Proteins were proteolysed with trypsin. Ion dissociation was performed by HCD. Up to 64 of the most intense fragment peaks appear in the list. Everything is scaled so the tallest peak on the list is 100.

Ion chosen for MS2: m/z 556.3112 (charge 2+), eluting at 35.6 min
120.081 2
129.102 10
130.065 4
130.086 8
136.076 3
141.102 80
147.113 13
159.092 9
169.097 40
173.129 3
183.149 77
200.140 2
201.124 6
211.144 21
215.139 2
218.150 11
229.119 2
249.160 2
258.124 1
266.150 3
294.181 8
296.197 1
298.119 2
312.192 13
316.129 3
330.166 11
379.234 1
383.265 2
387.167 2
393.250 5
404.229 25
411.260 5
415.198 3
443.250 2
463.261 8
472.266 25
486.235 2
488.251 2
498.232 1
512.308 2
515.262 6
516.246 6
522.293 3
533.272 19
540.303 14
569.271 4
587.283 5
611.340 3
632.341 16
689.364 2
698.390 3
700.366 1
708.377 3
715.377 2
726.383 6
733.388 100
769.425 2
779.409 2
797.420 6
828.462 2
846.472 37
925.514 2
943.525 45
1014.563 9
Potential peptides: {"PAPITVEWAK": "99%"}
Intensity explained: 91%
Backbone bonds with an ion: 9 of 9
Measured neutral mass: 1110.608 Da
Ion assignments:
ion	m/z
y6+	733.388
a2+	141.102
internal PI-CO	183.149
y8+	943.525
b2+	169.097
y7+	846.472
y8++	472.266
y3+	404.229
internal PI	211.144
y4+	533.272
y5+	632.341
internal PITVE	540.303
y1+	147.113
internal PIT	312.192
internal TVE	330.166
y2+	218.150
y1-H2O+	129.102
imm(W)	159.092
y9+	1014.563
internal PIT-H2O	294.181
y8-H2O++	463.261
y1-NH3+	130.086
internal PITVEW	726.383
y4-NH3+	516.246
y2-NH3+	201.124
y4-H2O+	515.262
internal PITV	411.260
b3+	266.150
internal EW	316.129
internal VEW	415.198
y7-H2O+	828.462
internal EWA	387.167
internal VEWA	486.235
internal ITVE	443.250
internal IT	215.139
y6-H2O+	715.377
internal EW-H2O	298.119
y2-H2O+	200.140
y8-H2O+	925.514
internal VE	229.119
b4+	379.234
internal WA	258.124